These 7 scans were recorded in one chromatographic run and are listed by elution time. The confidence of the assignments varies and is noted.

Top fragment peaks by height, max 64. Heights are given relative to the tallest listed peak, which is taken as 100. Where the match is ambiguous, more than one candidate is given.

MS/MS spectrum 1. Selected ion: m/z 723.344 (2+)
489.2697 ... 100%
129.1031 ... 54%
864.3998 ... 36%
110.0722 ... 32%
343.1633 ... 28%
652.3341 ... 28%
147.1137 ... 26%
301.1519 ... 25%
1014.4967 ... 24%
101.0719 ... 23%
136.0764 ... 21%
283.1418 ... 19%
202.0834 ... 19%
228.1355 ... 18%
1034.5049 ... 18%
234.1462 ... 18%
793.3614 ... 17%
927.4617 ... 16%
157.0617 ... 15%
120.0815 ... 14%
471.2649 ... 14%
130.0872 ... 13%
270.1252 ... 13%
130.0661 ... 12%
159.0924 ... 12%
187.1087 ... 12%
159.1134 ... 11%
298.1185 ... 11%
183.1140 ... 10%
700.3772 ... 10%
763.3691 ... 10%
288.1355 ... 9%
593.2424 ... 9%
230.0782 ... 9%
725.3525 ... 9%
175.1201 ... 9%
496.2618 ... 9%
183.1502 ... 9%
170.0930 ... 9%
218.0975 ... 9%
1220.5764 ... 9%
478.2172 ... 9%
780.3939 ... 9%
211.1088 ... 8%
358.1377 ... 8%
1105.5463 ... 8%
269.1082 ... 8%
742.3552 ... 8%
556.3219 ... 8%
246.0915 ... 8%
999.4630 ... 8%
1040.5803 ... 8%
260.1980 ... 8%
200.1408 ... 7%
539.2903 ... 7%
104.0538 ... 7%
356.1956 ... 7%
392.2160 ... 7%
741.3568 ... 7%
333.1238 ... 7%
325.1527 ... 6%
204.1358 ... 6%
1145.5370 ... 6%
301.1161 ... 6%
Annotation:
  147.1137 y1 +K
  234.1462 y2 +S
  392.2160 y4 +GT
  489.2697 y5 +P
  652.3341 y6 +Y
  780.3939 y7 +Q
  927.4617 y8 +F
  1014.4967 y9 +S
  1145.5370 y10 +M
  187.1087 b2 +VS
  301.1519 b3 +N
  129.1031 y1-H2O
  130.0872 y1-NH3
  763.3691 y7-NH3
  283.1418 b3-H2O
  159.1134 a2
  202.0834 internal SN
  218.0975 internal NM-CO
  246.0915 internal NM
  333.1238 internal SNM
  343.1633 internal PGTS
  101.0719 immonium Q
  104.0538 immonium M
  120.0815 immonium F
  136.0764 immonium Y
Match: VSNMSFQYPGTSK (firm)
Theoretical neutral mass: 1444.6657 Da
Cleavages seen: 10 of 12
Protein match: Elongation factor 3 (CEF3, P25997)
Neutral mass: 1444.673 Da

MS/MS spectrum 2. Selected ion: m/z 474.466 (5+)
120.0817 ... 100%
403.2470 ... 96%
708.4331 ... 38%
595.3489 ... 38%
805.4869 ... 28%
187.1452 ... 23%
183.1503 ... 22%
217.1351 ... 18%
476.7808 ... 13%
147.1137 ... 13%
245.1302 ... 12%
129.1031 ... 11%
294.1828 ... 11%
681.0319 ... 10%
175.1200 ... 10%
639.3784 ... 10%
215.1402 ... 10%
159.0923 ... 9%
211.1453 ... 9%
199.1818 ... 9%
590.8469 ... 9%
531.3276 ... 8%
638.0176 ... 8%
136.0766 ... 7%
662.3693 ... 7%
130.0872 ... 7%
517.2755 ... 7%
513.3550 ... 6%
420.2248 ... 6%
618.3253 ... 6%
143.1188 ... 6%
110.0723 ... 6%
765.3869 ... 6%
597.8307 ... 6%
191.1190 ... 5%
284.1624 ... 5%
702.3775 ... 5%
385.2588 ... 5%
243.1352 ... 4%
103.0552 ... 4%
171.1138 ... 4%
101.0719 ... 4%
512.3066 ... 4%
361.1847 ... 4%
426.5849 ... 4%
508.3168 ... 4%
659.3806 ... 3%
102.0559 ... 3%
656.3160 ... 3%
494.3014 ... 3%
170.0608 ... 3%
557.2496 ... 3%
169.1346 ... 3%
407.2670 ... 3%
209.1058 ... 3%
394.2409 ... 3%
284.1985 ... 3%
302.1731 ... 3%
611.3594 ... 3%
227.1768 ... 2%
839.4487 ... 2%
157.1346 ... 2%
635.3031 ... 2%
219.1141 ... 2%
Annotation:
  175.1200 y1 +R
  385.2588 y3 +PL
  513.3550 y4 +K
  590.8469 y10²⁺
  639.3784 y11²⁺ +P
  426.5849 y11³⁺
  681.0319 y18³⁺
  215.1402 b2 +TL
  611.3594 y5-NH3
  187.1452 a2
  102.0559 immonium E
Match: TLLEAIDAIEPPTRPTDKPLR, carrying a sodium ion in place of a proton (+21.982 Da) at an undetermined site (tentative)
Neutral mass: 2367.294 Da

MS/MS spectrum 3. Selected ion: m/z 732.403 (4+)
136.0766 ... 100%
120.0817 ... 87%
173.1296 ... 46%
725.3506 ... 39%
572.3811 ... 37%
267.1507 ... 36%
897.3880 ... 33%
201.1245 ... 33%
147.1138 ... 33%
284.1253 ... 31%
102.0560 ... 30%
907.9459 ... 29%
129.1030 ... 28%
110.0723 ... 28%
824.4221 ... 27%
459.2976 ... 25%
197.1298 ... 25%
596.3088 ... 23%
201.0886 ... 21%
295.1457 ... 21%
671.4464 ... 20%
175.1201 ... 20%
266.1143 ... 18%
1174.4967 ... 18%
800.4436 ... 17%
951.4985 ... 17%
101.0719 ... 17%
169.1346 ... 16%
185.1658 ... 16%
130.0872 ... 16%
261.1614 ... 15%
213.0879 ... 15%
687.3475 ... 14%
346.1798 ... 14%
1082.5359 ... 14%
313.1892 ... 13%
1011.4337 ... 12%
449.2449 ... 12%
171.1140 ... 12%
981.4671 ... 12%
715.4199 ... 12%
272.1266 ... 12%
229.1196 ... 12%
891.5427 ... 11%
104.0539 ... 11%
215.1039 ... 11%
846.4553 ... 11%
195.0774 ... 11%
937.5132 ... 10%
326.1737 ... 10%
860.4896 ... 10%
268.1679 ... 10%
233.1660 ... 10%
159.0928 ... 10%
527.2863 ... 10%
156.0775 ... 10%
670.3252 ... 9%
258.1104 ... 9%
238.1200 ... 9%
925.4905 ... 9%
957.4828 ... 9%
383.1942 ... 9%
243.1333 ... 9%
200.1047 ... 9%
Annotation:
  147.1138 y1 +K
  459.2976 y5
  572.3811 y6 +I
  671.4464 y7 +V
  891.5427 y9 +GY
  201.1245 b2 +SL
  129.1030 y1-H2O
  130.0872 y1-NH3
  860.4896 y17-H2O²⁺
  527.2863 b6-H2O
  173.1296 a2
  200.1047 internal GAA
  258.1104 internal AEG
  268.1679 internal PVA
  272.1266 internal DGV
  313.1892 internal IGAA
  102.0560 immonium E
  110.0723 immonium H
  136.0766 immonium Y
Match: SLSGTVIDSGDGVTHVIPVAEGYVIGAAIK picked at isotope +1 (tentative)
Neutral mass: 2925.583 Da (M+1 peak)

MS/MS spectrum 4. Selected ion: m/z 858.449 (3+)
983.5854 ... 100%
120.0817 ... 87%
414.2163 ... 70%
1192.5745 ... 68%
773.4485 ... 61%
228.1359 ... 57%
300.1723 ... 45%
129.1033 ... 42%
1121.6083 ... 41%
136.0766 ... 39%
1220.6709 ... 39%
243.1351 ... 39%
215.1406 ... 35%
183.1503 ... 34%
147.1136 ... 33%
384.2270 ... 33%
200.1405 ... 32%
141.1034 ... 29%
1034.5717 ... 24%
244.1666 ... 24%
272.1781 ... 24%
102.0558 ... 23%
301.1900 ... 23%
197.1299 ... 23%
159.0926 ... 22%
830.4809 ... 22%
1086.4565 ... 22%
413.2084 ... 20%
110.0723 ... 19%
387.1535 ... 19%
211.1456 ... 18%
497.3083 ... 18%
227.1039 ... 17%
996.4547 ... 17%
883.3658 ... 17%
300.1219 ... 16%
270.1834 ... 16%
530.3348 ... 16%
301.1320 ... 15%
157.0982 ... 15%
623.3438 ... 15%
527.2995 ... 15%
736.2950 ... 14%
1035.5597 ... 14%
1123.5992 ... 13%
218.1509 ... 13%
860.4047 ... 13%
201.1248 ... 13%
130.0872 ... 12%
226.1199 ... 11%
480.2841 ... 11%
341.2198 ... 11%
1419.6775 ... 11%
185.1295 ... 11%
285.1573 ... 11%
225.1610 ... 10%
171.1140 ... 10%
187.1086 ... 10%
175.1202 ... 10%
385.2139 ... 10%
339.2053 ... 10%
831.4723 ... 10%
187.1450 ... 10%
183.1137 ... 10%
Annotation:
  147.1136 y1 +K
  773.4485 y7
  983.5854 y9 +PL
  243.1351 b2 +EL
  129.1033 y1-H2O
  130.0872 y1-NH3
  102.0558 a1
  215.1406 a2
  285.1573 internal NGI
  623.3438 internal PLPSDI
  120.0817 immonium F
Match: ELFPESELTEENGIPLPSDIITK picked at isotope +2 (tentative)
Neutral mass: 2572.325 Da (M+2 peak)

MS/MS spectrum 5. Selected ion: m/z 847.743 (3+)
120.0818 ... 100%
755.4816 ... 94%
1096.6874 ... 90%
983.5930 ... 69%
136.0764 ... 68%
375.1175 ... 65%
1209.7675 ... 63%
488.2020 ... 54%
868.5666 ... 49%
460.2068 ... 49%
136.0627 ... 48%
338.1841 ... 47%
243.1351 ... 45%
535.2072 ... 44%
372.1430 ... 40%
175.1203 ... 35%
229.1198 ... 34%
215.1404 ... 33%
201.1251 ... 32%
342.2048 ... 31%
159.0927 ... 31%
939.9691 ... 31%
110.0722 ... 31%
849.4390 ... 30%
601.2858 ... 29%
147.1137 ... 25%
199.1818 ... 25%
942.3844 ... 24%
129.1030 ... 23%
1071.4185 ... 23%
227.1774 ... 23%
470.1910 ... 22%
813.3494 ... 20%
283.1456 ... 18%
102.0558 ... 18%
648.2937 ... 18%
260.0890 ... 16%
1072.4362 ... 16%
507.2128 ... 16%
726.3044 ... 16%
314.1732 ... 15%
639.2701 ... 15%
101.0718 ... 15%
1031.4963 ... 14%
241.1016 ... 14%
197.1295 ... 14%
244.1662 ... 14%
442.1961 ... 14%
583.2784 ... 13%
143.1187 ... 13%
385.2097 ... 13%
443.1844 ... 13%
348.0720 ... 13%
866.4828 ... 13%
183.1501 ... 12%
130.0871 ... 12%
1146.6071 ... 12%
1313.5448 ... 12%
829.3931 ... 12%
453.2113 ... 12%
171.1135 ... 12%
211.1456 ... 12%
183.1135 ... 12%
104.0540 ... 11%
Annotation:
  175.1203 y1 +R
  338.1841 y2 +Y
  453.2113 y3 +D
  639.2701 y5 +AD
  726.3044 y6 +S
  813.3494 y7 +S
  942.3844 y8 +E
  1071.4185 y9 +E
  1313.5448 y11 +EI
  243.1351 b2 +IE
  314.1732 b3 +A
  385.2097 b4 +A
  215.1404 a2
  101.0718 immonium Q
  102.0558 immonium E
  136.0764 immonium Y
Match: IEAALSDALQTLEIEESSADDYR picked at isotope +2 (good) / IEAALSDALQ(+0.98)TLEIEESSADDYR picked at isotope +1 (speculative)
Theoretical neutral mass: 2538.1973 Da
Cleavages seen: 12 of 22
Protein match: Hsp70 chaperone Ssb (SSB1, Q5A397)
Neutral mass: 2540.207 Da (M+2 peak)

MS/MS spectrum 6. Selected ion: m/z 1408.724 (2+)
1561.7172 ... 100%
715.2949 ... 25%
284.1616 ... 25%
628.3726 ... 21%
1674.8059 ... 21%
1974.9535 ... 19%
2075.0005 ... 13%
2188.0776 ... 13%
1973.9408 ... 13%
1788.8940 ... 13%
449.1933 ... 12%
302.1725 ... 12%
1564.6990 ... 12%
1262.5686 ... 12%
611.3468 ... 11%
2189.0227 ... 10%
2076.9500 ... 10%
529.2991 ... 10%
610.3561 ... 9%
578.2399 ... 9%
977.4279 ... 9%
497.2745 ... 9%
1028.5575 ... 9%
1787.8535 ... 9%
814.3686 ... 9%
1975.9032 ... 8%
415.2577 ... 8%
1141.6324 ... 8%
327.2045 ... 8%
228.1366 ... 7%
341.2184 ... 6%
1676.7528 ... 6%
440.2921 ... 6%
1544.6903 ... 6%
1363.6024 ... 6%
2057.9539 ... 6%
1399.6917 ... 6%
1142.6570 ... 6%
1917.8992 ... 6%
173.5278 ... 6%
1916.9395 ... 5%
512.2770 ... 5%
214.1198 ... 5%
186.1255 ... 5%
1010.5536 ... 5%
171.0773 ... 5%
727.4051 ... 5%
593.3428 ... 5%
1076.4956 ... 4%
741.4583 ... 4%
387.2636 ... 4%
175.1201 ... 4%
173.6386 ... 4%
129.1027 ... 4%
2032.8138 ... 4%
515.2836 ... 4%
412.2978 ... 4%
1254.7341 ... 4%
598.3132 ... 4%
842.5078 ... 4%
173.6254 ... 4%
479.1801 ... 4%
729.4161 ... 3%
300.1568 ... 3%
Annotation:
  175.1201 y1 +R
  449.1933 y3 +NC(+57.02)
  578.2399 y4 +E
  715.2949 y5 +H
  814.3686 y6 +V
  977.4279 y7 +Y
  1076.4956 y8 +V
  1262.5686 y10 +GE
  1363.6024 y11 +T
  1561.7172 y13 +PT
  1674.8059 y14 +L
  1787.8535 y15 +L
  1916.9395 y16 +E
  1973.9408 y17 +G
  2075.0005 y18 +T
  2188.0776 y19 +L
  302.1725 b3 +STL
  415.2577 b4 +I
  529.2991 b5 +N
  628.3726 b6 +V
  741.4583 b7 +L
  842.5078 b8 +T
  1028.5575 b10 +GE
  1141.6324 b11 +L
  1254.7341 b12 +L
  1544.6903 y13-NH3
  2057.9539 y18-NH3
  171.0773 b2-H2O
  284.1616 b3-H2O
  512.2770 b5-NH3
  610.3561 b6-H2O
  611.3468 b6-NH3
  1010.5536 b10-H2O
  387.2636 a4
  1399.6917 precursor-NH3²⁺
  186.1255 internal NV-CO
  214.1198 internal NV
  228.1366 internal IN
  300.1568 internal GEL
  327.2045 internal INV
  341.2184 internal LIN
  440.2921 internal LINV
  1974.9535 y17+i
Match: STLINVLTGELLPTTGEVYVHENC(+57.02)R picked at isotope +1 (firm)
Theoretical neutral mass: 2814.4222 Da
Cleavages seen: 19 of 24
Protein match: Elongation factor 3 (CEF3, P25997)
Neutral mass: 2815.433 Da (M+1 peak)

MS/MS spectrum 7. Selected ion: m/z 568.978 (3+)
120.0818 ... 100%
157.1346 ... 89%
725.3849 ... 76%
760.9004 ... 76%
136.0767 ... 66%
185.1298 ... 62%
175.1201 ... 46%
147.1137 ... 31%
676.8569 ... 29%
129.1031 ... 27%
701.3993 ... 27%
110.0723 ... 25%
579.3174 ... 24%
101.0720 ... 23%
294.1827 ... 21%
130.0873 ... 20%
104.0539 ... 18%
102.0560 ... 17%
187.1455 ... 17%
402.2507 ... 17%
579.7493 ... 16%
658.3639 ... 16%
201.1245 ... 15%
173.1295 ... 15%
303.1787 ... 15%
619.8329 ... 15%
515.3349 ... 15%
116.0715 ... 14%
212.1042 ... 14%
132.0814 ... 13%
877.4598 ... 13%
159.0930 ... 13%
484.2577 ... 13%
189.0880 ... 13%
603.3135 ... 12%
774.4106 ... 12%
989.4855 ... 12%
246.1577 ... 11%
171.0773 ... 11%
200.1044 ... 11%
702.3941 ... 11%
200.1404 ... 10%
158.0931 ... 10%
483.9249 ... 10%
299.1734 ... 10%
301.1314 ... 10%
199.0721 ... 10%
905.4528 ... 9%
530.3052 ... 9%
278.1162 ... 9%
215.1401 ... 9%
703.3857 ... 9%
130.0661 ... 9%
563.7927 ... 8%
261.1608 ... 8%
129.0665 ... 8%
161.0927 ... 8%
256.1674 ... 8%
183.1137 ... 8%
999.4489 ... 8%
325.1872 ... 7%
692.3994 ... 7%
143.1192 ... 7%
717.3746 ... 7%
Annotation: -
Match: none found
Neutral mass: 1703.912 Da

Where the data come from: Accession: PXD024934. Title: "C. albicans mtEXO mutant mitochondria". Sampled organism(s): Candida albicans. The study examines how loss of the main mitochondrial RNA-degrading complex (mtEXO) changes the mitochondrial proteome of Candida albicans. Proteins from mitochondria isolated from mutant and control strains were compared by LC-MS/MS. Experimental condition: material: isolated mitochondria; extract: FASP trypsin digest. Enzyme used for proteolysis: trypsin. Fragment spectra were generated by HCD and measured on LTQ Orbitrap Elite.